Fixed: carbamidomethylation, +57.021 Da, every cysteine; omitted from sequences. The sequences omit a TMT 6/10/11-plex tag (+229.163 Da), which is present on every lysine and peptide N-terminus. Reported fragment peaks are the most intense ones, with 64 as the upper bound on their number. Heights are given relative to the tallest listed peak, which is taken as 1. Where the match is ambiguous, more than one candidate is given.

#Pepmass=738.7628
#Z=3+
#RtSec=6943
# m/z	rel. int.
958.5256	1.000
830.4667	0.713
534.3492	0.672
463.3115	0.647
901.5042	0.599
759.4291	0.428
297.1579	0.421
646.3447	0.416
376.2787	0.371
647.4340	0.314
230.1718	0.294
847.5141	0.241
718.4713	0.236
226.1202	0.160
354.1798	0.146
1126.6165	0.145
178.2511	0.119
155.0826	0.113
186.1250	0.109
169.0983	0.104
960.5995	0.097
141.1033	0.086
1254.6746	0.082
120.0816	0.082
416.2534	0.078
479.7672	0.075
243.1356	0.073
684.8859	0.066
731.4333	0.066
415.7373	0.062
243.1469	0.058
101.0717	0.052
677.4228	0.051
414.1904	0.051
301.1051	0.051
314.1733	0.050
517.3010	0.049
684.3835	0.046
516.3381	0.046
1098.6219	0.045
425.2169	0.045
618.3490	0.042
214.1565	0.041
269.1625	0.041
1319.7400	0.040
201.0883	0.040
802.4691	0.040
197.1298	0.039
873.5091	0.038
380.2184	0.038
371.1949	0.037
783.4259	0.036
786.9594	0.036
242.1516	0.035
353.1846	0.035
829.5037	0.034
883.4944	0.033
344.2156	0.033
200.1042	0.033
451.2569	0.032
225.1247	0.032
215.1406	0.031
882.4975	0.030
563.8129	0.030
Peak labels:
101.07 → immonium Q
141.10 → PA-CO internal
155.08 → GP internal
169.10 → PA internal
200.10 → AQ internal
201.09 → EA internal
214.16 → QL-CO internal
215.14 → EI-CO internal
225.12 → EI-H2O internal
226.12 → AGP internal
230.17 → cleaved tag
242.15 → QL internal
243.14 → EI internal
297.16 → PAQ internal
314.17 → EIA internal
353.18 → QLE-H2O internal
354.18 → GPAQ internal
371.19 → QLE internal
376.28 → y(1)
416.25 → b(1)
463.31 → y(2)
516.34 → y(3)-H2O
517.30 → b(2)
534.35 → y(3)
618.35 → a(3)
646.34 → b(3)
647.43 → y(4)
718.47 → y(5)
731.43 → a(4)
759.43 → b(4)
802.47 → a(5)
829.50 → y(6)-H2O
830.47 → b(5)
847.51 → y(6)
873.51 → a(6)
883.49 → b(6)-H2O
901.50 → b(6)
958.53 → b(7)
960.60 → y(7)
1098.62 → a(9)
1126.62 → b(9)
1254.67 → b(10)
Call: WTEIAAGPAQLEALASK - confident
Modifications: only the fixed ones | Protein match: Aliphatic sulfonates family ABC transporter, periplsmic ligand-binding protein (Dhaf_3641, B8FQX1) | Residues: 78-94 | Observed mass: 2213.267 Da

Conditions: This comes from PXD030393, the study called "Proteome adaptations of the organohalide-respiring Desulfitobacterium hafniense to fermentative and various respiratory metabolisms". The sample under study is from Desulfitobacterium hafniense DCB-2. Sample details: strain: DCB-2; material: cells; extract: OFF-Gel peptide fraction; fraction: 02. Proteins were subjected to digestion with trypsin. Instrument used: Orbitrap Fusion Lumos. Fragmentation used: HCD.